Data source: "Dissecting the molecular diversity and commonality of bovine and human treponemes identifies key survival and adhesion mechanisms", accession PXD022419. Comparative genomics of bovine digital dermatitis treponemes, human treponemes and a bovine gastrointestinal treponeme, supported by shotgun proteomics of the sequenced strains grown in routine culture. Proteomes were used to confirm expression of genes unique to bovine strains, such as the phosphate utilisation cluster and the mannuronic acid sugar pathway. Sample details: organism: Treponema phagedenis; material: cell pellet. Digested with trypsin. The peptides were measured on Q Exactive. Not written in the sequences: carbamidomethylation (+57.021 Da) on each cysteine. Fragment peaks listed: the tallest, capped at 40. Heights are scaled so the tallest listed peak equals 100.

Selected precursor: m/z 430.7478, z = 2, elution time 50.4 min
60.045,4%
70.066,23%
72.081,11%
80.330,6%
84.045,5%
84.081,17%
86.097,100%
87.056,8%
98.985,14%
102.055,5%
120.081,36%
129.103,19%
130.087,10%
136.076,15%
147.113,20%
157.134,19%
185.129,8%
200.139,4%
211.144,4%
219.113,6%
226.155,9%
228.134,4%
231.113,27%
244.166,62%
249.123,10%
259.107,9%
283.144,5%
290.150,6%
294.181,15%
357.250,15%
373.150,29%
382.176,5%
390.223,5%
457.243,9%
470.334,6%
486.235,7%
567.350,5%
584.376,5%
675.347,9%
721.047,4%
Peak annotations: 86.10 (immonium L/I); 244.17 (y2); 120.08 (immonium F); 373.15 (b3-H2O); 70.07 (immonium P); 147.11 (y1); 129.10 (y1-H2O); 84.08 (immonium K-NH3); 357.25 (y3); 249.12 (a2); 130.09 (y1-NH3); 259.11 (b2-H2O); 226.16 (y2-H2O); 87.06 (immonium N); 486.24 (b4-H2O); 470.33 (y4); 84.05 (immonium E-H2O); 567.35 (y5-NH3); 102.06 (a1); 584.38 (y5); 228.13 (int NL); 200.14 (int NL-CO); 211.14 (int LP)
Top hit: EFNLLPK
Match probability: 0.99
Not ruled out: none close
Modifications: none
Formula: C41H65N9O11
Mass error: +0.8 ppm
Matched intensity: 71%